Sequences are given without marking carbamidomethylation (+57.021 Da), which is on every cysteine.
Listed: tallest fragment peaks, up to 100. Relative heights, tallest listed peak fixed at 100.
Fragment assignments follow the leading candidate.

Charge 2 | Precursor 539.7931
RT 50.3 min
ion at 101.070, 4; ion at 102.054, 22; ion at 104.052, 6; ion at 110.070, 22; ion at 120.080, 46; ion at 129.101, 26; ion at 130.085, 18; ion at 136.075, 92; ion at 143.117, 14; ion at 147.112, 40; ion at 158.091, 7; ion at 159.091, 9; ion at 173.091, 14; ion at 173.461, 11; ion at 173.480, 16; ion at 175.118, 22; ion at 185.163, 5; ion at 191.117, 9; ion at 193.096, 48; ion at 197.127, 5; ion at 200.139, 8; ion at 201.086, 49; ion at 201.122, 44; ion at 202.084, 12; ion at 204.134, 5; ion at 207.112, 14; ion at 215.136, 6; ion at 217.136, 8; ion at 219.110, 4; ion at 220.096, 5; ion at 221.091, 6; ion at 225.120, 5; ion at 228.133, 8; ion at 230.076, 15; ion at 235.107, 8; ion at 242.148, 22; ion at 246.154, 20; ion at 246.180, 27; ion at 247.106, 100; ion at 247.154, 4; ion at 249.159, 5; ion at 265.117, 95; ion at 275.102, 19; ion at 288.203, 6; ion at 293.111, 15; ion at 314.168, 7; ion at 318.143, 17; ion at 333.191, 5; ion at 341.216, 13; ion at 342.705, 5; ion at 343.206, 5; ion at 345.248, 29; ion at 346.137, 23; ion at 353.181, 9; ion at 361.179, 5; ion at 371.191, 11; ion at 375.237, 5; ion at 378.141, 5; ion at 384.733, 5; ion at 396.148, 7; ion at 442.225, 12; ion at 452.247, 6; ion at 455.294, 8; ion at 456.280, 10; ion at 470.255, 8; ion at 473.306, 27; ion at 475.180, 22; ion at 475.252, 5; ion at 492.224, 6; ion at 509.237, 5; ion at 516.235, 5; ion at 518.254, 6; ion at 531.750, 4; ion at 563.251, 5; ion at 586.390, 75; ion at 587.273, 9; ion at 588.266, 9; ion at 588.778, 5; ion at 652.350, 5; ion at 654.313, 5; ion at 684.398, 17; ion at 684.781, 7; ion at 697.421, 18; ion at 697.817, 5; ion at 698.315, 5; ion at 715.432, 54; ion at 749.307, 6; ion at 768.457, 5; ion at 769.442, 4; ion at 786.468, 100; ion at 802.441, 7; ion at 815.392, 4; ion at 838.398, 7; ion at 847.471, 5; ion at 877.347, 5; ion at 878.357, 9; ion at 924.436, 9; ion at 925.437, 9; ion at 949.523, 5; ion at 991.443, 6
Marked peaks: y1+ 147.112 | y2+ 246.180 | y3+ 345.248 | y4+ 473.306 | y5+ 586.390 | y6+ 715.432 | y7+ 786.468 | y8+ 949.523 | b2+ 293.111 | y1-H2O+ 129.101 | y1-NH3+ 130.085 | y4-H2O+ 455.294 | y4-NH3+ 456.280 | y6-H2O+ 697.421 | y7-H2O+ 768.457 | y7-NH3+ 769.442 | y7-H2O++ 384.733 | b2-H2O+ 275.102 | b3-H2O+ 346.137 | b4-H2O+ 475.180 | b5-H2O+ 588.266 | b7-H2O+ 815.392 | a1+ 102.054 | a2+ 265.117 | int AE-CO 173.091 | int QV-CO 200.139 | int AE 201.086 | int YA-CO 207.112 | int QV 228.133 | int YA 235.107 | int LQ 242.148 | int AEL 314.168 | int LQV 341.216 | int ELQ-H2O 353.181 | int ELQ 371.191 | int AELQ 442.225 | int ELQV 470.255 | immonium Q 101.070 | immonium Y 136.075
Shortlist:
#1 EYAELQVVK (near certain, 99%)
Mass error: +0.9 ppm | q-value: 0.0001 | Precursor neutral mass: 1077.572 Da | Order not fixed by the main ion series: none

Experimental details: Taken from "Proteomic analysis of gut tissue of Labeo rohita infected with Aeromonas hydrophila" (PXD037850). Sample origin: Labeo rohita. Sample conditions: material: intestine tissue; treatment: vehicle (PBS injection); time: 48 hours post infection. Digested with trypsin. Fragmentation was carried out by HCD, with Orbitrap Fusion as the instrument.